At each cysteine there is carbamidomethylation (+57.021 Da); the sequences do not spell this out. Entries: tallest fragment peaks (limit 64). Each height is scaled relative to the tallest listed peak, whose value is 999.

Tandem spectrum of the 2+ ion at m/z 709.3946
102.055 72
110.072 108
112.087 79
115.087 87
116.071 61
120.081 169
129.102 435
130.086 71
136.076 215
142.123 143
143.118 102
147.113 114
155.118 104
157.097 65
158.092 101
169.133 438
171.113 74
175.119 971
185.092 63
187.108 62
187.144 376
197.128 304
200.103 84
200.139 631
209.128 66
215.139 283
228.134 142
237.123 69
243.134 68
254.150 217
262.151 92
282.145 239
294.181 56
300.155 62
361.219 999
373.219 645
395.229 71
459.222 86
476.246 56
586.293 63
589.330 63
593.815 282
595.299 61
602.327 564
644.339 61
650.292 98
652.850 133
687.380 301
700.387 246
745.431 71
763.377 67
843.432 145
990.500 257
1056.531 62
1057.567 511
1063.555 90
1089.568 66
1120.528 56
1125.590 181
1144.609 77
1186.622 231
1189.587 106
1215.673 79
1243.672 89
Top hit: ITPVFDRIDSVR
Chance of being right: 0.99
Chemical formula: C63H104N18O19
Theoretical neutral mass: 1416.7725 Da
Share of listed intensity explained: 59%
Taxon: Acetivibrio thermocellus
Order taken from the database: P3-D6
Peak labels: 361.219: y3, 175.119: y1, 373.219: y6(2+), 602.327: y10(2+), 1057.567: b9, 187.144: a2, 197.128: b2-H2O, 215.139: b2, 593.815: y10-NH3(2+), 990.500: y8-NH3, 700.387: prec-H2O(2+), 1186.622: y10-NH3, 120.081: F immonium, 843.432: y7-NH3, 652.850: y11(2+), 158.092: y1-NH3, 1243.672: b11, 459.222: y4-NH3, 112.087: R-NH3 immonium, 1215.673: a11, 1144.609: b10, 745.431: y6, 1089.568: y9-NH3, 589.330: y5, 187.108: int. SV, 644.339: y11-NH3(2+), 476.246: y4, 294.181: b3-H2O
Probable co-eluting peptide: AAGVDELIAEM(+15.99)QR, 2+, precursor 709.85. Ions: 200.103: b3, 650.292: y5, 763.377: y6, 1120.528: y9

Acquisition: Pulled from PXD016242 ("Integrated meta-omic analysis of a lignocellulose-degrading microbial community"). The protease here was trypsin. Fragmentation by HCD; spectra measured on Q Exactive.